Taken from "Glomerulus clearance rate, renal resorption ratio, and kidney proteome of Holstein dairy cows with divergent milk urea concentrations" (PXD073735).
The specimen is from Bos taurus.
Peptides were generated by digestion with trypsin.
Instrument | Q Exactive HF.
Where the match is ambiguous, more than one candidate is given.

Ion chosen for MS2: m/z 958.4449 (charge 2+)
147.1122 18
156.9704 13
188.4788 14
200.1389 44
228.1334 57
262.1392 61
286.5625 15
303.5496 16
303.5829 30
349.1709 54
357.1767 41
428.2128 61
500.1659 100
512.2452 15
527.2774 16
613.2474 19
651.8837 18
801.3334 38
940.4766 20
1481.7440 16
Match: NLEAVETLGSTSTIC(triox)SDK
Confidence: highly likely, 90%
Calculated mass: 1914.8728 Da
Precursor mass error: +1.3 ppm
Share of listed intensity explained: 77%
Cleavages seen: 10 of 17
Measured neutral mass: 1914.875 Da
Peak assignments: y1+ (147.1122), a2+ (200.1389), b2+ (228.1334), y2+ (262.1392), y3+ (349.1709), b3+ (357.1767), b4+ (428.2128), y4+ (500.1659), b5+ (527.2774), y5+ (613.2474), y7+ (801.3334)